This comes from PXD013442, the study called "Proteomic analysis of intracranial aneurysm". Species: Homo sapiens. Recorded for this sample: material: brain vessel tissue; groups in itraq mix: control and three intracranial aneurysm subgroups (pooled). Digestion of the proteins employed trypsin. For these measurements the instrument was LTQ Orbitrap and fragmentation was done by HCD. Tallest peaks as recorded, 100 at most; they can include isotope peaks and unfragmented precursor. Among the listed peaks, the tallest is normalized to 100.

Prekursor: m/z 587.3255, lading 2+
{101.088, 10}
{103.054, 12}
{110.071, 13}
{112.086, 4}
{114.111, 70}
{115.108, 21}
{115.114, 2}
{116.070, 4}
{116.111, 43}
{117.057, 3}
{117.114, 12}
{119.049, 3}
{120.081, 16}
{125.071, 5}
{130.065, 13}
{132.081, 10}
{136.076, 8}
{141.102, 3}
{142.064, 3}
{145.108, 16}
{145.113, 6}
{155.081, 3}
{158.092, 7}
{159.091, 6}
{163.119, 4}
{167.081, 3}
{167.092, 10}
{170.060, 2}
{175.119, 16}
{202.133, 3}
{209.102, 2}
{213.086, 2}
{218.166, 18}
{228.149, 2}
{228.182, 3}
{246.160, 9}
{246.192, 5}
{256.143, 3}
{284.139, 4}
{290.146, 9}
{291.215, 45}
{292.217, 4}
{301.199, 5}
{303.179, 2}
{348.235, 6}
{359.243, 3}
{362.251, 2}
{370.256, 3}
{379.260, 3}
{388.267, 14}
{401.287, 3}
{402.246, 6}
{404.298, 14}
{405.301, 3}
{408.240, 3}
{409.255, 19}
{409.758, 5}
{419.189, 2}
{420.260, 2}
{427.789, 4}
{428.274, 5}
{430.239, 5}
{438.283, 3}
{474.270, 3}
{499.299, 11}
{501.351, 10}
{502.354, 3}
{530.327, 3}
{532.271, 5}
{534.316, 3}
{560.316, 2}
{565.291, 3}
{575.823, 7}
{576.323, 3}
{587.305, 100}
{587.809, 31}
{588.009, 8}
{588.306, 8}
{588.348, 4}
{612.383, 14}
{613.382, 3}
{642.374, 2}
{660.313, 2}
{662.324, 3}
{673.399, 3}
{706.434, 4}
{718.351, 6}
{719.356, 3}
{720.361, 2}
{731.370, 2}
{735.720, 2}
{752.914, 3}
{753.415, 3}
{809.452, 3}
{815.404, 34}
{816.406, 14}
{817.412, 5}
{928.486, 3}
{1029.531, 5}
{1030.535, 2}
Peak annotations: y1 +R at 175.12; y2 +D at 290.15; y3 +E at 419.19; y4 +L at 532.27; y5 +W at 718.35; y6 +P at 815.40; y7 +I at 928.49; b1 +(+144.10)-T at 246.16; b2 +I at 359.24; b4 +PW at 642.37; y1-17 at 158.09; b3-18 at 438.28; a1 at 218.17; Imm-R-17 at 112.09; Imm-W at 159.09; tag ion at 145.11; reporter at 114.11; reporter at 115.11; reporter at 115.11; reporter at 116.11; reporter at 117.11; y5 13C at 719.36; y5 13C2 at 720.36; y6 13C at 816.41; y6 13C2 at 817.41
Interpretation: (+144.10)-TIPWLEDR
Certainty: near certain, 99%
Elemental formula: C51[13C]3H84N13[15N]O15
Bond coverage: 7 of 7
Order not fixed by the main ion series: none